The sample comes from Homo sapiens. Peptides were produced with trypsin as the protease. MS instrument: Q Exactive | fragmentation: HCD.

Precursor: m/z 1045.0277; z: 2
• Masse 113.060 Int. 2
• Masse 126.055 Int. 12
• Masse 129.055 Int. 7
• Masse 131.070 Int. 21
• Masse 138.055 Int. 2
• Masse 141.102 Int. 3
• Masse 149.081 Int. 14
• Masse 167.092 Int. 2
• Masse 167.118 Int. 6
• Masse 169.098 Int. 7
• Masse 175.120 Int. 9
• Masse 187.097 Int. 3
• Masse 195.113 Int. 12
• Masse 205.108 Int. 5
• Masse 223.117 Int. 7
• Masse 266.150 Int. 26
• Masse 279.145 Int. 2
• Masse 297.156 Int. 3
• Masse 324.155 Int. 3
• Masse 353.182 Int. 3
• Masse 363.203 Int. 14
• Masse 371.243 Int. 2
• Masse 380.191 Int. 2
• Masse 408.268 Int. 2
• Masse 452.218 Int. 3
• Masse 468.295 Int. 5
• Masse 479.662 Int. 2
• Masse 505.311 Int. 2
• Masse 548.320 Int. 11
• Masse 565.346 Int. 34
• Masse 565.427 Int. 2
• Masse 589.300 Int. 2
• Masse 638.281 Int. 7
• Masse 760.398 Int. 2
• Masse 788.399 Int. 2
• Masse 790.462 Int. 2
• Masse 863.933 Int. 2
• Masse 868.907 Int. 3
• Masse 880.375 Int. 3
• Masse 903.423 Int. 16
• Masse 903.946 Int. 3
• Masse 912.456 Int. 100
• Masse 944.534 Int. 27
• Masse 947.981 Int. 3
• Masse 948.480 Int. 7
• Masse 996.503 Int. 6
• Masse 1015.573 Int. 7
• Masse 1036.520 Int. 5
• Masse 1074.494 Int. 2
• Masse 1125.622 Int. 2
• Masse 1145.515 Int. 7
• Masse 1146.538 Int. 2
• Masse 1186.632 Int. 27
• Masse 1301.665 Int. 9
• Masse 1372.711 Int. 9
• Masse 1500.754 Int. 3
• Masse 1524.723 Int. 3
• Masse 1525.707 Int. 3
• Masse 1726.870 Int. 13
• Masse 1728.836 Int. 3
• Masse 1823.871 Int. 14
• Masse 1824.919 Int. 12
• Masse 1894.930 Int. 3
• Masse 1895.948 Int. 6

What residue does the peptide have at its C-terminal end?
R, that is, arginine.

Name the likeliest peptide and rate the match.
PPAPPEQADGNAPGPQPPPVR
Probability correct: 0.99
Other candidates: nothing close

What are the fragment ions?
141.102 (int PA-CO), 167.118 (a2), 169.098 (int PA), 175.120 (y1), 195.113 (b2), 266.150 (b3), 324.155 (int PPE), 363.203 (b4), 371.243 (y3), 452.218 (int PPEQ), 468.295 (y4), 548.320 (y5-NH3), 565.346 (y5), 589.300 (b6), 638.281 (int PPEQAD), 760.398 (a8), 788.399 (b8), 790.462 (y7), 863.933 (y17^2+), 903.423 (b9), 903.946 (y18-NH3^2+), 912.456 (y18^2+), 944.534 (y9), 947.981 (y19^2+), 996.503 (y20^2+), 1015.573 (y10), 1036.520 (precursor-NH3^2+), 1074.494 (b11), 1145.515 (b12), 1186.632 (y12), 1301.665 (y13), 1372.711 (y14), 1500.754 (y15), 1524.723 (b16), 1726.870 (y17), 1894.930 (y19), 1895.948 (y19 13C)